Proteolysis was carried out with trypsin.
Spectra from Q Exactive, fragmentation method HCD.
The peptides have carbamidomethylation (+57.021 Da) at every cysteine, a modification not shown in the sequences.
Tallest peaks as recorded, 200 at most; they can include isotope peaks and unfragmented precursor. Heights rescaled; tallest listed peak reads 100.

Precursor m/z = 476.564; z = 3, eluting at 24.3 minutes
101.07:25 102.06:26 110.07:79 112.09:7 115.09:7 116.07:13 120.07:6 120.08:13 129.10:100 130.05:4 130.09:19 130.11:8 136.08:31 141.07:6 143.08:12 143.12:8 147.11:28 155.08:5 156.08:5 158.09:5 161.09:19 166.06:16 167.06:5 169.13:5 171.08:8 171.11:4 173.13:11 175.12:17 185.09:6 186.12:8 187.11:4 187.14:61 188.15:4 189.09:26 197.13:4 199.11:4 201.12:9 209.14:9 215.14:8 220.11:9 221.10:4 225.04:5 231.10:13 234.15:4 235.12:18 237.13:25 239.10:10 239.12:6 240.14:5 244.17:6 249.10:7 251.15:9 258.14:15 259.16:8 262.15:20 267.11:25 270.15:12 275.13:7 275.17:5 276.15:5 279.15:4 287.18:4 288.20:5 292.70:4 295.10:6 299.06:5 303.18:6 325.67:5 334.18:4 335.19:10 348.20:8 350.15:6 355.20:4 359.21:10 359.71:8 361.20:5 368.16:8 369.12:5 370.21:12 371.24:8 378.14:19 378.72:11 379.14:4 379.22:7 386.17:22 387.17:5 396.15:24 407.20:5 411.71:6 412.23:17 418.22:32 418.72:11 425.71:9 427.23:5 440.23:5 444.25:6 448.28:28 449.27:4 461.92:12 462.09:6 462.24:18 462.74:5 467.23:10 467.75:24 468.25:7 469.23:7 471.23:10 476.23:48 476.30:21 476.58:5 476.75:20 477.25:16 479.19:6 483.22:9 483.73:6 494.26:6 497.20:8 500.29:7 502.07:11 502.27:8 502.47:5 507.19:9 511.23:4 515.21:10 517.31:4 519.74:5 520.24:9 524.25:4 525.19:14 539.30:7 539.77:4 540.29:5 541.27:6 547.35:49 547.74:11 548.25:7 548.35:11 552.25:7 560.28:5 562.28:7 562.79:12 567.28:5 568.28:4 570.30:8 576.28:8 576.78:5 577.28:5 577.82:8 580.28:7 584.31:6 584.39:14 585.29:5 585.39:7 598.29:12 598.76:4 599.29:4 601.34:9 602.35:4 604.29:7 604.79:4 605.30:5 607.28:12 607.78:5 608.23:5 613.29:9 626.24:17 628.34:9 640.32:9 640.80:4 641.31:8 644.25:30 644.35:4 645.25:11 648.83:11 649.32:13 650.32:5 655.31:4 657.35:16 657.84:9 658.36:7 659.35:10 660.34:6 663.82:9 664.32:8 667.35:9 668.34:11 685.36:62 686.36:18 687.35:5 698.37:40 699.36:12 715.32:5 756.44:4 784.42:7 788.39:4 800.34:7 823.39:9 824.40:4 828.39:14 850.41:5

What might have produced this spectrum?
* TLREQGVEEHET	0.99

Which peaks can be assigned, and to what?
  101.07 Imm-Q
  102.06 y1-18
  110.07 Imm-H
  112.09 Imm-R-17
  120.07 y1
  186.12 b3^2+
  187.14 a2
  188.15 a2 M+1
  197.13 b2-18
  215.14 b2
  231.10 y2-18
  249.10 y4-18^2+
  334.18 b6-18^2+
  368.16 y3-18
  371.24 b3
  378.14 EEH-18 internal
  379.14 EEH-18 internal M+1
  386.17 y3
  387.17 y3 M+1
  396.15 EEH internal
  471.23 REQG internal
  497.20 y4-18
  500.29 b4
  515.21 y4
  525.19 EEHE internal
  598.76 y10-17^2+
  607.28 y10^2+
  607.78 y10^2+ M+1
  626.24 y5-18
  628.34 b5
  644.25 y5
  645.25 y5 M+1
  655.31 y11-17^2+
  663.82 y11^2+
  664.32 y11^2+ M+1
  667.35 b6-18
  668.34 b6-17
  685.36 b6
  686.36 b6 M+1
  800.34 y7

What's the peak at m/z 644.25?
It is y5 at m/z 644.25: the last 5 residues (EEHET), charge 1+.

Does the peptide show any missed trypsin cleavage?
1, after R3.

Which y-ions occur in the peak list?
y1, y3, y4, y5, y7, y10 and y11.